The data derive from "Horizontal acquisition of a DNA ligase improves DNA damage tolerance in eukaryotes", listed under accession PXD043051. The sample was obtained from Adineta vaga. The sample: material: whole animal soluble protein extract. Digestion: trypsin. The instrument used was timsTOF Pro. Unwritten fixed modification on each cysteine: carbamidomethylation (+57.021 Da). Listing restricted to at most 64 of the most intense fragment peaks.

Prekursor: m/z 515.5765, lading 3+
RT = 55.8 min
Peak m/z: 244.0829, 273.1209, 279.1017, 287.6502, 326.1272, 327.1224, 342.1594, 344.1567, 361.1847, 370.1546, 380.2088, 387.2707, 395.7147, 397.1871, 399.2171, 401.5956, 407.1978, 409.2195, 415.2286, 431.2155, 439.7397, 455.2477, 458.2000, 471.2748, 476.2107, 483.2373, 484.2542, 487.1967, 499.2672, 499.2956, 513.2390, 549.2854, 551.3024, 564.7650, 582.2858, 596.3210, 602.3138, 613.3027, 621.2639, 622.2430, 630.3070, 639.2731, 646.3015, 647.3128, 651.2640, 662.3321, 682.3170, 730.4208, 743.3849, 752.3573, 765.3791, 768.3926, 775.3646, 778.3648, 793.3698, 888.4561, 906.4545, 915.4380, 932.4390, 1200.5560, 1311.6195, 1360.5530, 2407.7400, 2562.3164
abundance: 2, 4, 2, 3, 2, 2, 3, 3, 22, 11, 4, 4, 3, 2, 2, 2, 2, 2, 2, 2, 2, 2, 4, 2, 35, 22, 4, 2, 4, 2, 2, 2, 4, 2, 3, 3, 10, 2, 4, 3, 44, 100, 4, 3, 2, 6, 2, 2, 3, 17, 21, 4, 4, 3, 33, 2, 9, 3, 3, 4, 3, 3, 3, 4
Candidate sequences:
1. MTHLFYLYDADR, firm
Theoretical neutral mass: 1543.7129 Da; Mass error: -3.4 ppm; Precursor neutral mass: 1543.708 Da; Order not shown by the fragments: M1-H3, A10-R12
What each peak is: 361.1847 is y3, 476.2107 is y4, 639.2731 is y5, 752.3573 is y6, 370.1546 is b3, 483.2373 is b4, 630.3070 is b5, 793.3698 is b6, 397.1871 is b6^2+, 906.4545 is b7, 273.1209 is y2-17, 344.1567 is y3-17, 458.2000 is y4-18, 621.2639 is y5-18, 622.2430 is y5-17, 775.3646 is b6-18, 342.1594 is a3, 602.3138 is a5, 765.3791 is a6, 499.2672 is int THLF